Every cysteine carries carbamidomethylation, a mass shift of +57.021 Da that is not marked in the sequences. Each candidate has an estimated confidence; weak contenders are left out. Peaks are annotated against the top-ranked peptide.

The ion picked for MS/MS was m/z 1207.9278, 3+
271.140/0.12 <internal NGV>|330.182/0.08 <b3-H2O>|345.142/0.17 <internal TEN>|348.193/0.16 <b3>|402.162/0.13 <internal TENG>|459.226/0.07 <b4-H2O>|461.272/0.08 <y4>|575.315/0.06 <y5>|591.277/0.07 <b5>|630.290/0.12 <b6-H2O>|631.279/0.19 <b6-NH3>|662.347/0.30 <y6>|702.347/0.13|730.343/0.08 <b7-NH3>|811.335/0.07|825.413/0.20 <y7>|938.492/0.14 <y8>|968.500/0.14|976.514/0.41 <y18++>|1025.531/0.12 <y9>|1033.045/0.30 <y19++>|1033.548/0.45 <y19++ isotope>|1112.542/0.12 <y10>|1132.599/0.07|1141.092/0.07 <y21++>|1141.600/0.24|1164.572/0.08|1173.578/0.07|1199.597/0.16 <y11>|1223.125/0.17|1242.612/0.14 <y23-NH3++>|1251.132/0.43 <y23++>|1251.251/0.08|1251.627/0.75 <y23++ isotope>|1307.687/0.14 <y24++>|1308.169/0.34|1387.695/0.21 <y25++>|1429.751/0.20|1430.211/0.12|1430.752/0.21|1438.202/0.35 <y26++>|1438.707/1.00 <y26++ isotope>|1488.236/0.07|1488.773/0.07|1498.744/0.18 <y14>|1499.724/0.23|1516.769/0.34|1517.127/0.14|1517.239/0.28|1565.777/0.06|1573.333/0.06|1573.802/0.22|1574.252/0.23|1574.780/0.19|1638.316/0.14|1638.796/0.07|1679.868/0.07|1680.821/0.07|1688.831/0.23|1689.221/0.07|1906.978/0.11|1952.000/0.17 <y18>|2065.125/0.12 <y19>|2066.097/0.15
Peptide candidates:
1. FVTENGVTCLGYTDLPSRLPTTSSSLYSNNISK - 0.99
Formula: C157H249N41O55S
Theoretical neutral mass: 3620.7668 Da
Cleavages seen: 18 of 32
Observed mass: 3620.762 Da

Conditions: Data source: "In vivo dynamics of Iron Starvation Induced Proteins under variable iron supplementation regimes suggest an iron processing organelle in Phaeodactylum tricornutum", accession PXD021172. The sample was taken from Phaeodactylum tricornutum. Sample details: material: cells. The protein sample was treated with trypsin for digestion. Instrument: Q Exactive Plus.